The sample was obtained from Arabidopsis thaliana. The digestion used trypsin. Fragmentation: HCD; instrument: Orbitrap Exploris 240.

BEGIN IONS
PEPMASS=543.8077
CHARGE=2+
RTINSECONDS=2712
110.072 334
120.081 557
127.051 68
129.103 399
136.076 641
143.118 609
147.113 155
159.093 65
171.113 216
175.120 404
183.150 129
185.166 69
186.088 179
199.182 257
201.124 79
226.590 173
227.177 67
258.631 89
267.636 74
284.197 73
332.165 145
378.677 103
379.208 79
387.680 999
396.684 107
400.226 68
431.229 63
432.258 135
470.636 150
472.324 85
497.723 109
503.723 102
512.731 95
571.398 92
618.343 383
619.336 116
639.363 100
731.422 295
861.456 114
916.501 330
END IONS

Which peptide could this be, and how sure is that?
GIGQIWSAVR (0.99)

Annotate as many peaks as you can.
143.118: a2; 159.093: immonium W; 171.113: b2; 175.120: y1; 432.258: y4; 618.343: y5; 731.422: y6; 916.501: y8

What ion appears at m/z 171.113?
m/z 171.113 is assigned as b2, that is, the first 2 residues (GI), charge 1+.